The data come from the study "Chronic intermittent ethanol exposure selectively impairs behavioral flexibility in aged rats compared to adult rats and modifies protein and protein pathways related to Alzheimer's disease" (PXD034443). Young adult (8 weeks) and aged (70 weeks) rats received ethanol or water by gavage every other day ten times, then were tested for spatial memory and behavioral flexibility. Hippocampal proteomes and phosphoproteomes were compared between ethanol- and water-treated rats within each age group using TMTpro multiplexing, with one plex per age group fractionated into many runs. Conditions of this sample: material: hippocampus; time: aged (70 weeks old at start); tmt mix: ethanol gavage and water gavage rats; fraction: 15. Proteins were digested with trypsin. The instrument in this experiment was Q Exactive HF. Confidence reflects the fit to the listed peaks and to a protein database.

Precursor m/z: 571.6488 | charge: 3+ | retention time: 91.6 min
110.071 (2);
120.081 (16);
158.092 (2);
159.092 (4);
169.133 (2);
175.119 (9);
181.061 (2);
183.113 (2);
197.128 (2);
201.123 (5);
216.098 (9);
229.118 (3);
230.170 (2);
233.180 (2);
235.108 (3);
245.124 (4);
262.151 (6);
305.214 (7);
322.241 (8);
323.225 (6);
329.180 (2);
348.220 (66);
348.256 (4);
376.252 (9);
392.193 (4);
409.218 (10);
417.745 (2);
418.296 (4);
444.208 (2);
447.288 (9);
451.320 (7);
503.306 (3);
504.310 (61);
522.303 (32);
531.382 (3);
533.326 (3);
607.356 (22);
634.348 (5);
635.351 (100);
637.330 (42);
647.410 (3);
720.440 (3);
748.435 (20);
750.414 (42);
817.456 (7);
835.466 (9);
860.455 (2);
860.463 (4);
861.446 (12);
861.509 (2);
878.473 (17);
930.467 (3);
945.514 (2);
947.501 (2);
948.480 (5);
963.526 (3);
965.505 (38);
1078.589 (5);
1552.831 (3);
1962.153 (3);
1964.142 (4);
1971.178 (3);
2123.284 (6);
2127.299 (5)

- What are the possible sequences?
  [+304.2071]-AAGMLSQLDLFSR
Confidence: 99%
Also possible: nothing close

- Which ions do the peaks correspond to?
  635.351	b4
504.310	b3
637.330	y5
750.414	y6
965.505	y8
522.303	y4
607.356	a4
748.435	b5
878.473	y7
120.081	immonium F
861.446	y7-17
409.218	y3
216.098	internal SQ
175.119	y1
376.252	b1
447.288	b2
835.466	b6
817.456	b6-18
305.214	tag ion
262.151	y2
948.480	y8-17
201.123	internal LS
1078.589	y9
245.124	y2-17
348.256	a1
860.463	y7-18
392.193	y3-17
720.440	a5
963.526	b7
235.108	internal FS
229.118	internal LD
183.113	internal LS-18
158.092	y1-17
947.501	y8-18
945.514	b7-18
444.208	internal SQLD
329.180	internal LSQ

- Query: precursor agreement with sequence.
  The m/z should be 571.6490 in theory, so the error is -0.4 ppm.

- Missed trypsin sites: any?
  None were missed.